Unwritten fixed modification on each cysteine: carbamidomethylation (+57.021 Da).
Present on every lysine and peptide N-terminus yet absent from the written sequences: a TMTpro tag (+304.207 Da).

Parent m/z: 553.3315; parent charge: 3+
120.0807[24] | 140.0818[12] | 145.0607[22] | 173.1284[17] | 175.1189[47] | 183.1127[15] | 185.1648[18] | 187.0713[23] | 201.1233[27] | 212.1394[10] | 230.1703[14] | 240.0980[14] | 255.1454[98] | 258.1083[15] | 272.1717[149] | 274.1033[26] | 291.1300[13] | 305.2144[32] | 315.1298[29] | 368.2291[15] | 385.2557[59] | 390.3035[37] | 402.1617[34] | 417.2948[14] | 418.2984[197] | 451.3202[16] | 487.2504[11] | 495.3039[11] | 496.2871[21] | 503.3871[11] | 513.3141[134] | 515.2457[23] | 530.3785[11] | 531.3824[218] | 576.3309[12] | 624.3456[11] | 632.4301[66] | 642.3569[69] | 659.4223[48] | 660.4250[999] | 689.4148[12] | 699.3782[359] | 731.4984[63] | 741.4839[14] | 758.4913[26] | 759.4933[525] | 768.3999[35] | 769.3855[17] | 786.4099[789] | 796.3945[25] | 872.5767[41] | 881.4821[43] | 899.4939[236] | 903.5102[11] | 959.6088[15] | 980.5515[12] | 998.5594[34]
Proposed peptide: LLEVLSGEQLPR
Confidence: 99%
Molecular formula: C68[13C]7H129N17[15N]2O22
Calculated monoisotopic mass: 1656.9735 Da
Mass error: -0.5 ppm
Matched intensity: 94%
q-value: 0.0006
Protein: Spectrin, beta, non-erythrocytic 4 (Sptbn4, A0A0G2K677)
Protein's organism: Rattus norvegicus
Measured neutral mass: 1656.973 Da
Interpreted peaks: 660.4250 b3; 786.4099 y7; 759.4933 b4; 699.3782 y6; 899.4939 y8; 531.3824 b2; 418.2984 b1; 272.1717 y2; 513.3141 y4; 255.1454 y2-NH3; 642.3569 y5; 632.4301 a3; 731.4984 a4; 385.2557 y3; 175.1189 y1; 881.4821 y8-H2O; 872.5767 b5; 390.3035 a1; 768.3999 y7-H2O; 998.5594 y9; 402.1617 internal SGEQ; 305.2144 tag ion; 315.1298 internal GEQ; 201.1233 internal LS; 274.1033 internal SGE; 187.0713 internal GE; 145.0607 internal SG; 496.2871 y4-NH3; 173.1284 internal LS-CO; 769.3855 y7-NH3; 959.6088 b6; 368.2291 y3-NH3; 258.1083 internal EQ; 183.1127 internal LS-H2O; 741.4839 b4-H2O; 240.0980 internal EQ-H2O; 980.5515 y9-H2O; 495.3039 y4-H2O; 624.3456 y5-H2O; 503.3871 a2

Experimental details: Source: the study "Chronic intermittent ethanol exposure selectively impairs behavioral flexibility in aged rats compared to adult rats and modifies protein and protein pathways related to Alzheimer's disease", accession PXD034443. Sample from Rattus norvegicus. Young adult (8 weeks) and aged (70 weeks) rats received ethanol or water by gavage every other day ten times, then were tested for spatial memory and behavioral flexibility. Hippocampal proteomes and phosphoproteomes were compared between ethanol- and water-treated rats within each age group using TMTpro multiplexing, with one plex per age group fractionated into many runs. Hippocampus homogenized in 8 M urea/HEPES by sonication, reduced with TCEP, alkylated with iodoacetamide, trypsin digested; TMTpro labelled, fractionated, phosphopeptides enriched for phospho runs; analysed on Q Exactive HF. Conditions of this sample: material: hippocampus; time: aged (70 weeks old at start); tmt mix: ethanol gavage and water gavage rats; fraction: 12. The digesting enzyme was trypsin. Source instrument: Q Exactive HF.